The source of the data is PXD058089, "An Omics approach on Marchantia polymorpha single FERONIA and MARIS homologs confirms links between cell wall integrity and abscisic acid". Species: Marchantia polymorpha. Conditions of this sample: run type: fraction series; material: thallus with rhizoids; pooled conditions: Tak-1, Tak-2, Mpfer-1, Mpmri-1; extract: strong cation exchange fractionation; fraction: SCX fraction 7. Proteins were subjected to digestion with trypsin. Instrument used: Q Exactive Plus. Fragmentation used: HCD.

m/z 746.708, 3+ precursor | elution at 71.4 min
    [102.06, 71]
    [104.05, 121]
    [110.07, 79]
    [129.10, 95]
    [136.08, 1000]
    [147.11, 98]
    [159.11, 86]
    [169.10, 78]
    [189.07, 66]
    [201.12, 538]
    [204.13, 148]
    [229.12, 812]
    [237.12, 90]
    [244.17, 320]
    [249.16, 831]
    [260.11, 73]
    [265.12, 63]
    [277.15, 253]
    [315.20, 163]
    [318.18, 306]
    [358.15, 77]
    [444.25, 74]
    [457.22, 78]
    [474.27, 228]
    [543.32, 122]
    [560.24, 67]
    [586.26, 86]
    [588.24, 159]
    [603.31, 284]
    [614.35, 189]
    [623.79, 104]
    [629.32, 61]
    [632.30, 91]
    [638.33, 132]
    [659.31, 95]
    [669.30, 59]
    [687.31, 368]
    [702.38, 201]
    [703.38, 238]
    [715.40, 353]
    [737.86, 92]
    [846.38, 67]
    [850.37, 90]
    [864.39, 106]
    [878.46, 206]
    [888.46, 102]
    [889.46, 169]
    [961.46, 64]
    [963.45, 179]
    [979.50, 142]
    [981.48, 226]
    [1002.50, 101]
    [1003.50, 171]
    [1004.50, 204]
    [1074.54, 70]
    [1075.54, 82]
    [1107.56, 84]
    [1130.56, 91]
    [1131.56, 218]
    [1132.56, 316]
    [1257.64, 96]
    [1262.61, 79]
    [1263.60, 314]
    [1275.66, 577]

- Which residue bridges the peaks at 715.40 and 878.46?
  A residue mass of 163.06, that of tyrosine (Y), matches the observed gap of 163.06.

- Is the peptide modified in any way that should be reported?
  Modifications to report: none.

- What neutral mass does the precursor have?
  Subtract 1.00728 from the m/z and multiply the result by 3: 2237.102 Da.

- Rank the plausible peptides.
  LYTEGYHVPAGATYTAVEAPK
Confidence in the match: 0.99

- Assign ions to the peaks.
  immonium E: 102.06
immonium H: 110.07
y1-H2O: 129.10
immonium Y: 136.08
y1: 147.11
int. PA: 169.10
y2: 244.17
a2: 249.16
int. YT: 265.12
b2: 277.15
y3: 315.20
int. GYH: 358.15
y4: 444.25
int. GYHV: 457.22
y5: 543.32
y6: 614.35
y13-H2O 2+: 629.32
y13 2+: 638.33
y7: 715.40
b7-H2O: 846.38
b7: 864.39
y8: 878.46
b8: 963.45
y9: 979.50
y19 2+: 981.48
y11: 1107.56
y13-H2O: 1257.64
y13: 1275.66
Apparently also in the isolation window: VEMGANWVEGVNGK/2 at m/z 745.36, with y2 204.13, b2 229.12, y3 318.18, y5 474.27, y6 603.31, y7 702.38, y8 888.46, y9 1002.50, y11 1130.56